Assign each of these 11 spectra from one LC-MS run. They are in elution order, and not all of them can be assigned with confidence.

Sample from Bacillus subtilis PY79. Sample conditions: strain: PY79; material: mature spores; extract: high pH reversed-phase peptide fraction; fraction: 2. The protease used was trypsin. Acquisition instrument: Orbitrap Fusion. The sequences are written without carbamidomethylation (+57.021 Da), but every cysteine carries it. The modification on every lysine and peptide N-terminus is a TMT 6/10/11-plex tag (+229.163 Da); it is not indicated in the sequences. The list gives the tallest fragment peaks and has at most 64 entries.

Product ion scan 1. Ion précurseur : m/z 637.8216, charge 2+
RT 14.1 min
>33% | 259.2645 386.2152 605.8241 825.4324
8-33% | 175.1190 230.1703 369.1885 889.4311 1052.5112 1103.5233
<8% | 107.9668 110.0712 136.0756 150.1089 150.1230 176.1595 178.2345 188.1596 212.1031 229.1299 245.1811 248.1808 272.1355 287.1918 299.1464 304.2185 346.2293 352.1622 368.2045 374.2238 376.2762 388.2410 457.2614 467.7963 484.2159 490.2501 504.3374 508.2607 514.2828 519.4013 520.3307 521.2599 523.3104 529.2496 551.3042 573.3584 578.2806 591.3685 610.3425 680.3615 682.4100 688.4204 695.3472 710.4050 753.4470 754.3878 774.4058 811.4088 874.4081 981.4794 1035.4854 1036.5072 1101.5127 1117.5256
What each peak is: 386.2152 is y3, 825.4324 is b7-CH4SO, 605.8241 is p-CH4SO++, 230.1703 is tag ion, 175.1190 is y1, 889.4311 is b7, 369.1885 is y3-NH3, 346.2293 is a2, 514.2828 is b4-CH4SO, 710.4050 is b6-CH4SO, 368.2045 is y3-H2O, 457.2614 is b3-CH4SO, 374.2238 is b2, 287.1918 is b1, 272.1355 is y2-NH3, 754.3878 is y7, 521.2599 is b3, 774.4058 is b6, 578.2806 is b4, 484.2159 is y4-NH3
Potential peptides:
#1 GSM[+15.9949]GPVDPNR, 99%
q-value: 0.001

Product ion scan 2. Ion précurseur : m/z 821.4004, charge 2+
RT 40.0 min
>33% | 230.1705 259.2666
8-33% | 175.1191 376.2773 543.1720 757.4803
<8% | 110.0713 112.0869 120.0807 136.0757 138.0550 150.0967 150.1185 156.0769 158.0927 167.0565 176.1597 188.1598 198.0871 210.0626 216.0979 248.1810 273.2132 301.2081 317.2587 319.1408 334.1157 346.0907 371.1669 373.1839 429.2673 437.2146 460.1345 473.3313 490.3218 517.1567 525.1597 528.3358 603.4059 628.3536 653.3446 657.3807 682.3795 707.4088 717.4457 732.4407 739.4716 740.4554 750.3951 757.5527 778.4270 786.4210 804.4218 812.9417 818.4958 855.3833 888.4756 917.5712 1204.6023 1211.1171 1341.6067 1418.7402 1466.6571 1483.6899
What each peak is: 230.1705 is tag ion, 175.1191 is y1, 301.2081 is b1, 429.2673 is b2, 120.0807 is F immonium, 273.2132 is a1, 786.4210 is b5, 657.3807 is b4, 528.3358 is b3, 855.3833 is y7, 437.2146 is y3, 158.0927 is y1-NH3, 112.0869 is R-NH3 immonium, 1204.6023 is b9
Potential peptides:
#1 AQVEETTSEFDR selected as M+1, 75%
#2 none of these, 25%

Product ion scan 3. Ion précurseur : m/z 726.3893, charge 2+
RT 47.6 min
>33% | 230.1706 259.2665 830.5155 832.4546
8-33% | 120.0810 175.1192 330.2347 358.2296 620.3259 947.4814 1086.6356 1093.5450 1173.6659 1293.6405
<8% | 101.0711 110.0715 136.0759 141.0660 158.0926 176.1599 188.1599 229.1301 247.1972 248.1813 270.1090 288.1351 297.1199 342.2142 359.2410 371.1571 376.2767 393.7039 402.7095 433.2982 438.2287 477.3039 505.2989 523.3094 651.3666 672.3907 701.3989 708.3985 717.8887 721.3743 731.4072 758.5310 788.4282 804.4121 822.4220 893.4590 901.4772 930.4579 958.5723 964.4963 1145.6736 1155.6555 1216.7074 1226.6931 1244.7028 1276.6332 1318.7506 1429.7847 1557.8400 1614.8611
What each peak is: 832.4546 is y8, 230.1706 is tag ion, 620.3259 is b3, 358.2296 is b1, 175.1192 is y1, 947.4814 is y9, 1093.5450 is b8, 330.2347 is a1, 120.0810 is F immonium, 964.4963 is b7, 893.4590 is b6, 359.2410 is y3, 505.2989 is b2, 822.4220 is b5, 158.0926 is y1-NH3, 721.3743 is b4, 731.4072 is y7, 229.1301 is y2-NH3, 477.3039 is a2, 930.4579 is y9-NH3, 342.2142 is y3-NH3, 101.0711 is Q immonium, 804.4121 is b5-H2O
Potential peptides:
#1 QFN[+0.9840]TTAAELAR, 99%
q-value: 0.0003

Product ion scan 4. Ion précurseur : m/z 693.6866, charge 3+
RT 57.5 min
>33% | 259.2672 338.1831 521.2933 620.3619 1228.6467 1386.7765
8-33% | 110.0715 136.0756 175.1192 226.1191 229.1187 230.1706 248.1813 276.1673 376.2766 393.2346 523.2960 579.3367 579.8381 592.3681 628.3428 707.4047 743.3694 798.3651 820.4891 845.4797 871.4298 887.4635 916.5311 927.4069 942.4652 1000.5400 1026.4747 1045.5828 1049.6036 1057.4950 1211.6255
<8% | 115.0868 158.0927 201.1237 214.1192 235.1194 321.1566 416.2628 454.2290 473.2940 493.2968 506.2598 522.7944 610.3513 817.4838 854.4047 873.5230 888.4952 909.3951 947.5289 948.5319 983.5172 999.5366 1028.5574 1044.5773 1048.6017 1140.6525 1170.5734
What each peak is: 521.2933 is b2, 620.3619 is b3, 230.1706 is tag ion, 175.1192 is y1, 592.3681 is a3, 845.4797 is b5, 393.2346 is b1, 628.3428 is y5-CH4SO, 1057.4950 is y9-CH4SO, 942.4652 is y8-CH4SO, 743.3694 is y6-CH4SO, 136.0756 is Y immonium, 871.4298 is y7-CH4SO, 493.2968 is a2, 817.4838 is a5, 158.0927 is y1-NH3, 1170.5734 is y10-CH4SO, 454.2290 is int(PQLD), 416.2628 is y3
Potential peptides:
#1 YQVPQLDAQDM[+15.9949]EQLR, 55%
#2 none of these, 45%

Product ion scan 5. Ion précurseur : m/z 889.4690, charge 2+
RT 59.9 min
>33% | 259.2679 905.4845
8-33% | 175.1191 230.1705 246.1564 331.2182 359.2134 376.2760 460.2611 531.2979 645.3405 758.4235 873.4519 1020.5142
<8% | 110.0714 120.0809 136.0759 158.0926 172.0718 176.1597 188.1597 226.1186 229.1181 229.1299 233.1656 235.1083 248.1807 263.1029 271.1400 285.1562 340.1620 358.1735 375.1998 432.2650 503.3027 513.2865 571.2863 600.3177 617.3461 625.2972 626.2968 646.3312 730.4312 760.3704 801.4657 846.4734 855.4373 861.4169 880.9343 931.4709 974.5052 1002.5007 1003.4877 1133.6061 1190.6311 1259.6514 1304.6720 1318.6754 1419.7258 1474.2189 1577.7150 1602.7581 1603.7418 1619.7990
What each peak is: 905.4845 is y8, 230.1705 is tag ion, 645.3405 is b4, 1020.5142 is b7, 873.4519 is b6, 359.2134 is b1, 246.1564 is y2, 758.4235 is b5, 175.1191 is y1, 460.2611 is b2, 331.2182 is a1, 531.2979 is b3, 1003.4877 is b7-NH3, 617.3461 is a4, 730.4312 is a5, 1133.6061 is b8, 120.0809 is F immonium, 503.3027 is a3, 1419.7258 is y13, 855.4373 is b6-H2O, 432.2650 is a2, 229.1299 is y2-NH3, 375.1998 is y3, 158.0926 is y1-NH3, 571.2863 is y5-NH3, 513.2865 is b3-H2O, 1304.6720 is b10, 235.1083 is int(N[+0.9840]F-CO), 285.1562 is int(IGN), 1190.6311 is b9, 1318.6754 is y12, 229.1181 is int(IN[+0.9840]), 271.1400 is int(GNV), 358.1735 is y3-NH3, 263.1029 is int(N[+0.9840]F), 172.0718 is int(GN)
Potential peptides:
#1 ETANIN[+0.9840]FIGNVEAR, 95%
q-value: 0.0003

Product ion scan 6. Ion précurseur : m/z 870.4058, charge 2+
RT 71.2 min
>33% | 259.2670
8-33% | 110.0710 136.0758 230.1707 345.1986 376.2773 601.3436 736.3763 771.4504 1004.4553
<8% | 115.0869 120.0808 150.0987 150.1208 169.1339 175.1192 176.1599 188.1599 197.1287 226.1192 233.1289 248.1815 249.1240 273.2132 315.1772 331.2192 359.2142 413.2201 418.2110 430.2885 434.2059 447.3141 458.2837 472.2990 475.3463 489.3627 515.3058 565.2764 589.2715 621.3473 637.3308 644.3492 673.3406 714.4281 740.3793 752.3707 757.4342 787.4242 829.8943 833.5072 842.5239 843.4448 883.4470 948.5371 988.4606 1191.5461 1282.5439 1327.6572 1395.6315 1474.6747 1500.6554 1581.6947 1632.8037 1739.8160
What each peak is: 230.1707 is tag ion, 736.3763 is b4, 345.1986 is b1, 136.0758 is Y immonium, 1004.4553 is y7, 175.1192 is y1, 120.0808 is F immonium, 883.4470 is b5, 1739.8160 is p, 1395.6315 is y10, 430.2885 is a2, 458.2837 is b2, 434.2059 is y3-NH3, 565.2764 is y4, 621.3473 is b3, 1282.5439 is y9
Potential peptides:
#1 DLYDFYENP[+15.9949]YR, 70%
#2 none of these, 30%

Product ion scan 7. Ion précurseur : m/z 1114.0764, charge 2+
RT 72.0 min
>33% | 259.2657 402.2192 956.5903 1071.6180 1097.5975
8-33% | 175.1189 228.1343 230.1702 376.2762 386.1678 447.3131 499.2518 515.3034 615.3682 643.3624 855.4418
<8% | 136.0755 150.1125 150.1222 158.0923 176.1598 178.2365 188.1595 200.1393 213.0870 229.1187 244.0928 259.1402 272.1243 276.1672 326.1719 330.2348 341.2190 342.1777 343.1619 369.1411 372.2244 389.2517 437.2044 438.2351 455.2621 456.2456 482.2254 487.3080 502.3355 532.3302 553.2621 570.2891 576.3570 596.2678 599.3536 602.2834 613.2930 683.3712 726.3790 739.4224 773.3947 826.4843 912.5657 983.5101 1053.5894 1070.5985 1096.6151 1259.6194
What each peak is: 402.2192 is b2, 230.1702 is tag ion, 643.3624 is b4, 515.3034 is b3, 376.2762 is y1, 855.4418 is b6, 447.3131 is y2, 615.3682 is a4, 739.4224 is y4, 487.3080 is a3, 576.3570 is y3, 136.0755 is Y immonium, 326.1719 is int(PDL), 602.2834 is int(PDLFE)
Potential peptides:
#1 GDIQPDLFENEYEAK selected as M+1, 90%
#2 GDIQPDLFEN[+0.9840]EYEAK, 5%
A deamidated peptide is hard to tell from a heavier isotope of the unmodified one.
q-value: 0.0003

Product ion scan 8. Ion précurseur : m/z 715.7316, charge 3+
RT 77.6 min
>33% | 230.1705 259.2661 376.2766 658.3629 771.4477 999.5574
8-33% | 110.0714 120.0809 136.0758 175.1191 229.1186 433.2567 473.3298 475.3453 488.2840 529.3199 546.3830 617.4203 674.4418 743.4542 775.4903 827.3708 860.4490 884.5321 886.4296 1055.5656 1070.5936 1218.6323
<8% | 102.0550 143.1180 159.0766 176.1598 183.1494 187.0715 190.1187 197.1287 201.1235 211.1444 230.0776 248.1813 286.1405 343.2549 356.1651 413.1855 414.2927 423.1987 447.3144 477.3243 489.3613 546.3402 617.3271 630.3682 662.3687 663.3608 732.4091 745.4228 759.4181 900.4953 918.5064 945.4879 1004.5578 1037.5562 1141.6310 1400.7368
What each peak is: 658.3629 is b4, 376.2766 is y1, 771.4477 is b5, 999.5574 is b7, 230.1705 is tag ion, 546.3830 is y3, 475.3453 is y2, 674.4418 is y5, 529.3199 is b3, 1070.5936 is b8, 884.5321 is b6, 775.4903 is y6, 617.4203 is y4, 743.4542 is a5, 229.1186 is int(LD), 230.0776 is int(NN[+0.9840]), 1004.5578 is y8, 630.3682 is a4, 343.2549 is b1, 1141.6310 is b9, 414.2927 is b2, 102.0550 is E immonium, 201.1235 is int(LD-CO), 187.0715 is int(AN[+0.9840]), 159.0766 is int(TG)
Potential peptides:
#1 LAN[+0.9840]EILDAANN[+0.9840]TGAAVK, 60%
#2 LAN[+0.9840]EILDAAN[+0.9840]NTGAAVK, 40%
The doubt is over which residue is modified.

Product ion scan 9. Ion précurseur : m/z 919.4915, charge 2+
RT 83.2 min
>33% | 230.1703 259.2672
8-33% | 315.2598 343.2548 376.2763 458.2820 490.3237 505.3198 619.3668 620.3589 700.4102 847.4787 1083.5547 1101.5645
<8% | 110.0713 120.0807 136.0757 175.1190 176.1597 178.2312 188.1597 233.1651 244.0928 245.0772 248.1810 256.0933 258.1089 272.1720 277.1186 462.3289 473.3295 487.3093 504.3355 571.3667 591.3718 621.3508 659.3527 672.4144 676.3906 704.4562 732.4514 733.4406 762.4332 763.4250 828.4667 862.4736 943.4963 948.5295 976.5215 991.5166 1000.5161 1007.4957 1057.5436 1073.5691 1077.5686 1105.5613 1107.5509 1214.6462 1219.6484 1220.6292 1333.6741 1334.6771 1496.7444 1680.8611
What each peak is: 230.1703 is tag ion, 505.3198 is y2, 376.2763 is y1, 343.2548 is b1, 619.3668 is b3, 847.4787 is b5, 315.2598 is a1, 490.3237 is b2, 1105.5613 is b7, 120.0807 is F immonium, 976.5215 is b6, 487.3093 is y2-H2O, 591.3718 is a3, 1334.6771 is b9 13C, 732.4514 is b4, 1333.6741 is b9, 1077.5686 is a7, 704.4562 is a4, 462.3289 is a2, 991.5166 is y6, 862.4736 is y5, 948.5295 is a6
Potential peptides:
#1 LFEIDEELN[+0.9840]EK, 99%
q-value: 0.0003

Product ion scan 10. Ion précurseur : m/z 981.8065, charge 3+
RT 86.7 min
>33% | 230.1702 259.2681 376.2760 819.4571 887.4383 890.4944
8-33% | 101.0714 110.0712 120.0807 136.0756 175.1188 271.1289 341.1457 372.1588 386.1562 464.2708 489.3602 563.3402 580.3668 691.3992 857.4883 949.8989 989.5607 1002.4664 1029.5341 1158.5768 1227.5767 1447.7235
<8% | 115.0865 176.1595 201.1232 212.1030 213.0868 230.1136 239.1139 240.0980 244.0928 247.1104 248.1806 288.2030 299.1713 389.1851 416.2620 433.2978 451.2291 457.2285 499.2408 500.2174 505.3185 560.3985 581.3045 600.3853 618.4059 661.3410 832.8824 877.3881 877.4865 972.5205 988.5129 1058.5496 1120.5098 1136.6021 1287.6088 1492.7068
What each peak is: 890.4944 is b6, 819.4571 is b5, 230.1702 is tag ion, 691.3992 is b4, 563.3402 is b3, 175.1188 is y1, 857.4883 is y7, 989.5607 is b7, 1029.5341 is y9, 101.0714 is Q immonium, 120.0807 is F immonium, 1158.5768 is y10, 464.2708 is b2, 600.3853 is y5, 288.2030 is y2, 299.1713 is int(QAV), 1136.6021 is b8, 972.5205 is y8, 1287.6088 is y11
Potential peptides:
#1 SFVQQAVM[+15.9949]VTN[+0.9840]GFEEGDQEQAILR selected as M+1, 70%
#2 none of these, 30%

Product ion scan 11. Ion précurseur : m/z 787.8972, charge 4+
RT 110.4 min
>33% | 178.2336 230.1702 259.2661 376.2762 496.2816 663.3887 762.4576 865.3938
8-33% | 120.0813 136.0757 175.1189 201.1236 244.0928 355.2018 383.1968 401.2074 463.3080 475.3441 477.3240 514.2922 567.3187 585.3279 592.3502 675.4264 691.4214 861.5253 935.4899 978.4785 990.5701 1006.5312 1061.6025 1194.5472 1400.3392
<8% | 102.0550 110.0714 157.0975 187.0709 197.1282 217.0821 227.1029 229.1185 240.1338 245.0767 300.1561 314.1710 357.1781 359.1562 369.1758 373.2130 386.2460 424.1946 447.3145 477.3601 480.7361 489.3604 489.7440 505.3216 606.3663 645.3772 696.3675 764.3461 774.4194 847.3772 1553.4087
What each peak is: 376.2762 is y1, 865.3938 is b6, 230.1702 is tag ion, 935.4899 is y6, 136.0757 is Y immonium, 592.3502 is y3, 463.3080 is y2, 1006.5312 is y7, 978.4785 is b7, 691.4214 is y4, 1194.5472 is b9, 102.0550 is E immonium, 764.3461 is b5, 847.3772 is b6-H2O, 300.1561 is int(DLA)
Potential peptides:
#1 GM[+15.9949]SQDTITDLATEIGSYLAN[+0.9840]EVESK selected as M+1, 90%